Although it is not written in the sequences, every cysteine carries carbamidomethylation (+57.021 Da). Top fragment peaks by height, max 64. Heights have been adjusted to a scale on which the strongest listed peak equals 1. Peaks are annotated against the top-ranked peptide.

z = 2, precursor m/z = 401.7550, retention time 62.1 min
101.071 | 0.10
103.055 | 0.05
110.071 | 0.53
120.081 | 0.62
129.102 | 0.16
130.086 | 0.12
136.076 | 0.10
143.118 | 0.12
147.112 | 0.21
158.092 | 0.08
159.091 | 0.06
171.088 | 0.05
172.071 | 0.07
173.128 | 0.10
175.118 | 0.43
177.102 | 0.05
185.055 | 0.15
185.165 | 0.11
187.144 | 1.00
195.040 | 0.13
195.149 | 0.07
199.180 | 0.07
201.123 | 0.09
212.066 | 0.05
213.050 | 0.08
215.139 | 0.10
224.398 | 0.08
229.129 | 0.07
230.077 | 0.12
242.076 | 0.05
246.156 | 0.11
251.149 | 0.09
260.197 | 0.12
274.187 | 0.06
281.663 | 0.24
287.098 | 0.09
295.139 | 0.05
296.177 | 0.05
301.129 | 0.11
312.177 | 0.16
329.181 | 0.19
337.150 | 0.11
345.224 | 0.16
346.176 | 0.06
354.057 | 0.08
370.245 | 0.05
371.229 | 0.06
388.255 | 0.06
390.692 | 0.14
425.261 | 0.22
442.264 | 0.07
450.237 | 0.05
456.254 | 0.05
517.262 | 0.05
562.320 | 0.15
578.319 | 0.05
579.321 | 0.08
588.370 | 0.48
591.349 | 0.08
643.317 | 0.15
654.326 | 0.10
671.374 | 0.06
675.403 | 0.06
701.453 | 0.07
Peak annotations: 147.112 -> y1 +K | 260.197 -> y2 +L | 388.255 -> y3 +Q | 588.370 -> y5 +SL | 701.453 -> y6 +L | 215.139 -> b2 +TL | 129.102 -> y1-H2O | 130.086 -> y1-NH3 | 370.245 -> y3-H2O | 371.229 -> y3-NH3 | 187.144 -> a2 | 329.181 -> internal SLQ | 442.264 -> internal LSLQ | 101.071 -> immonium Q
Top candidate: TLSLQLK
Probability: 95%
Mods: none
Formula: C36H67N9O11
Calculated mass: 801.4960 Da
Share of listed intensity explained: 32%
Bonds covered: 5 of 6
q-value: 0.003
Observed mass: 801.495 Da
Order not fixed by the main ion series: S3-L4

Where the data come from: The study asks how loss of mitochondrial tRNA and ribosomal protein genes has reshaped the mitochondrial translation machinery, by comparing proteomes of purified mitochondria, purified chloroplasts and total leaf tissue across flowering plants with different mitochondrial gene content. Two biological replicates were taken per species and sample type. This subset holds the Arabidopsis thaliana purified chloroplast replicates. Experimental condition: organism: Arabidopsis thaliana; strain: Col-0; material: purified chloroplasts from rosette leaves; time: about 9 weeks after sowing; medium: potting mix, short day (10 h light); extract: PreOmics iST lysis, S-trap tryptic digest. The protein sample was treated with trypsin for digestion. Spectra were recorded on Q Exactive HF using HCD fragmentation.